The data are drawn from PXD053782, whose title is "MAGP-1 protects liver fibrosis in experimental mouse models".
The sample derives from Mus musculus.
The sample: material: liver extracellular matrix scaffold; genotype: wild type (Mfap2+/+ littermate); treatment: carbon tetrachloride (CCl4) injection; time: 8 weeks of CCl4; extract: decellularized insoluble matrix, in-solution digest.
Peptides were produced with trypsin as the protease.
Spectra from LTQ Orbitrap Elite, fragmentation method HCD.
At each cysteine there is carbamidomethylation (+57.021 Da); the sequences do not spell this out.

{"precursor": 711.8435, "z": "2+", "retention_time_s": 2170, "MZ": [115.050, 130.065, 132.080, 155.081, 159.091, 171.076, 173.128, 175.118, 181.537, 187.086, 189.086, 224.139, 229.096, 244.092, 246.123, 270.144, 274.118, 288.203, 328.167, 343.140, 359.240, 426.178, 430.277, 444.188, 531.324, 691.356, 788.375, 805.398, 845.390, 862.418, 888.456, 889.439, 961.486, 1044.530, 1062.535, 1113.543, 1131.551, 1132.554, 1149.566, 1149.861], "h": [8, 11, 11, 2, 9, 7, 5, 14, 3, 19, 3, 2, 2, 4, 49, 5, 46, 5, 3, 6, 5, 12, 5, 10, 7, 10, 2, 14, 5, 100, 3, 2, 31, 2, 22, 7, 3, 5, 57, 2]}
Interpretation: SWSTVGNCTAALR
How sure: almost certain, 99%
Runners-up: nothing close
Theoretical neutral mass: 1421.6721 Da | Mass error: +0.2 ppm | Cleavages seen: 11 of 12 | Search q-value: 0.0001 | Observed mass: 1421.672 Da | Order not shown by the fragments: S1-W2
Fragment ions: 862.418 = y8 | 1149.566 = y11 | 246.123 = a2 | 274.118 = b2 | 961.486 = y9 | 1062.535 = y10 | 175.118 = y1 | 805.398 = y7 | 691.356 = y6 | 444.188 = b4-H2O | 159.091 = imm W | 171.076 = int(ST-H2O) | 531.324 = y5 | 343.140 = b3-H2O | 430.277 = y4 | 359.240 = y3 | 288.203 = y2 | 845.390 = y8-NH3 | 189.086 = int(ST) | 1131.551 = y11-H2O | 788.375 = y7-NH3 | 1044.530 = y10-H2O